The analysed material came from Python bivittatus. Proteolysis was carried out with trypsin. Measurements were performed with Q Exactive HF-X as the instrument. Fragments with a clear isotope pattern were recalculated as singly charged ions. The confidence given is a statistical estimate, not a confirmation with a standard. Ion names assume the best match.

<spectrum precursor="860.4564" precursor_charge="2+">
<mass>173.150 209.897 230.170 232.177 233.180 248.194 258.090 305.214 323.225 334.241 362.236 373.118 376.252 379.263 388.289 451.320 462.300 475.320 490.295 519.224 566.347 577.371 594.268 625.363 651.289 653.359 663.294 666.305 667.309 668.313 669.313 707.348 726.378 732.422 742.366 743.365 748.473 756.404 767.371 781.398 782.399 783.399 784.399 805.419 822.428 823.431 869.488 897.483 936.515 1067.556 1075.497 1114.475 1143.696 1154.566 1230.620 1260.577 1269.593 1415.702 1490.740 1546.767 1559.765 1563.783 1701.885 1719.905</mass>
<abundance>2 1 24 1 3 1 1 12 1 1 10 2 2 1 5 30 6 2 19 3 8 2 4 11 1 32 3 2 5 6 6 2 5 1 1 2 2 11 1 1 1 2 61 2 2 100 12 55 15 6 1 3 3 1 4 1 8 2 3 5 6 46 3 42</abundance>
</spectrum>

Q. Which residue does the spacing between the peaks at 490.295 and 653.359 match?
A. A residue mass of 163.063, that of tyrosine (Y), matches the observed gap of 163.064.

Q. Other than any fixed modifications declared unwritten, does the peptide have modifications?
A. Yes, it is modified: a TMTpro tag on the N-terminus, carbamidomethylation on C7 and a TMTpro tag on K9.

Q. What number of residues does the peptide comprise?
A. It contains 9 residues.

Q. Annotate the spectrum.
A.
451.320,y1 +K(tmtpro)
566.347,y2 +D
726.378,y3 +C(cam)
823.431,y4 +P
936.515,y5 +L
1067.556,y6 +M
1230.620,y7 +Y
362.236,b1 +(tmtpro)-G
490.295,b2 +Q
653.359,b3 +Y
784.399,b4 +M
897.483,b5 +L
1154.566,b7 +PC(cam)
1269.593,b8 +D
805.419,y4-H2O
767.371,b4-NH3
334.241,a1
462.300,a2
625.363,a3
756.404,a4
869.488,a5
1719.905,precursor
258.090,internal PC(cam)
373.118,internal PC(cam)D
305.214,cleaved tag

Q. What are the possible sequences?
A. {"(tmtpro)-GQYMLPC(cam)DK(tmtpro)": 0.99}

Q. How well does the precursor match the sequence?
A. Since the calculated m/z is 860.4563, the error works out to +0.1 ppm.

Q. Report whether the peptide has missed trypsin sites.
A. There are none.

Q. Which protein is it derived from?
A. Cathepsin D (CTSD, A0A9F2WB21), residues 309 to 317.

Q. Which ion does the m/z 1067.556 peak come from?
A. Assignment for m/z 1067.556: y6, i.e. the last 6 residues (MLPCDK), charge 1+.